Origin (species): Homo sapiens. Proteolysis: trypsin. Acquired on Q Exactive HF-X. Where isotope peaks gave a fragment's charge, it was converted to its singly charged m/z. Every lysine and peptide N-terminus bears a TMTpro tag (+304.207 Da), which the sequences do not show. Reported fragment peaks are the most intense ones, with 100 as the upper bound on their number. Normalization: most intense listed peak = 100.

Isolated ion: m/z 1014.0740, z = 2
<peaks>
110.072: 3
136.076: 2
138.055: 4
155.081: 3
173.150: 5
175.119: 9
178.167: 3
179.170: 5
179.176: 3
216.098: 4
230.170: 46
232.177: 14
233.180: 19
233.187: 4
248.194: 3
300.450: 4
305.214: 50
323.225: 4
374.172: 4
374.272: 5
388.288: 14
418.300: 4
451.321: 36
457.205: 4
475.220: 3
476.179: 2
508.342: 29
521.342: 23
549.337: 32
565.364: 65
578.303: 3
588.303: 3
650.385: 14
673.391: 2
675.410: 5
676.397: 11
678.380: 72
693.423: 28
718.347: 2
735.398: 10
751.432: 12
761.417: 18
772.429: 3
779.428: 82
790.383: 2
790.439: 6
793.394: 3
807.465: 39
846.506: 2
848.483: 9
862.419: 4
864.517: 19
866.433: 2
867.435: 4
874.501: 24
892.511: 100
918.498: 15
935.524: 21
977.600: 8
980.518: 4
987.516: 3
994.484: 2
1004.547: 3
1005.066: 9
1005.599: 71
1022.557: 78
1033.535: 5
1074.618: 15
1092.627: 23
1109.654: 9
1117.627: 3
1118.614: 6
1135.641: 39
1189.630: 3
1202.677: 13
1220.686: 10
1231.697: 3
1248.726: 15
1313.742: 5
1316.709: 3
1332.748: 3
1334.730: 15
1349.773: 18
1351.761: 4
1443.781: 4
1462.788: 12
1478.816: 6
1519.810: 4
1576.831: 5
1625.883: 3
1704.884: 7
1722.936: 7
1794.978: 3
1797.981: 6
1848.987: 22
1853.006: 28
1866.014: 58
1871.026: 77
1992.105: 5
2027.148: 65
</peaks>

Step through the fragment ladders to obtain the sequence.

The precursor is at m/z 1014.0740, its charge is 2+, and its neutral mass is 2026.133 Da.

Start at 19.018 (water plus a proton) and follow the y series from the C-terminus:
y1 451.321: +432.303 = K(+304.21)
y2 508.342: +57.021 = G
y3 565.364: +57.022 = G
y4 693.423: +128.059 = Q
y5 807.465: +114.042 = N
y6 935.524: +128.059 = Q
y7 1022.557: +87.033 = S
y8 1135.641: +113.084 = L/I
y9 1248.726: +113.085 = L/I
y10 1349.773: +101.047 = T
y11 1478.816: +129.043 = E
y12 1625.883: +147.067 = F
Taking the last y ion from MH+ leaves 401.26 = P with the terminal +304.21

The b ladder begins at 1.007 (a proton) and is read from the N-terminus:
b2 549.337: +548.330 = possibly F + P, or L/I + M, after taking off the terminal +304.21 (order not shown)
b3 678.380: +129.043 = E
b4 779.428: +101.048 = T
b5 892.511: +113.083 = L/I
b6 1005.599: +113.088 = L/I
b7 1092.627: +87.028 = S
b8 1220.686: +128.059 = Q
b9 1334.730: +114.044 = N
b10 1462.788: +128.058 = Q
b11 1519.810: +57.022 = G
b12 1576.831: +57.021 = G
MH+ - H2O - last b ion: 432.30 = K(+304.21)

The matched peptide is PFETLLSQNQGGK, calculated mass 2026.134 Da. Note that the steps do not separate L from I.

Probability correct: 99%
Annotated peaks: y1 = 451.321 | y2 = 508.342 | y3 = 565.364 | y4 = 693.423 | y5 = 807.465 | y6 = 935.524 | y7 = 1022.557 | y8 = 1135.641 | y9 = 1248.726 | y10 = 1349.773 | y11 = 1478.816 | y12 = 1625.883 | b2 = 549.337 | b3 = 678.380 | b4 = 779.428 | b5 = 892.511 | b6 = 1005.599 | b7 = 1092.627 | b8 = 1220.686 | b9 = 1334.730 | b10 = 1462.788 | b11 = 1519.810 | b12 = 1576.831 | y4-18 = 675.410 | y4-17 = 676.397 | y5-17 = 790.439 | y6-17 = 918.498 | y7-18 = 1004.547 | y8-18 = 1117.627 | y8-17 = 1118.614 | y9-17 = 1231.697 | y10-17 = 1332.748 | b4-18 = 761.417 | b5-18 = 874.501 | b7-18 = 1074.618 | b8-18 = 1202.677 | b9-18 = 1316.709 | a1 = 374.272 | a2 = 521.342 | a3 = 650.385 | a4 = 751.432 | a5 = 864.517 | a6 = 977.600 | parent-18^2 = 1005.066 | parent = 2027.148 | internal-SQ = 216.098 | tag ion = 305.214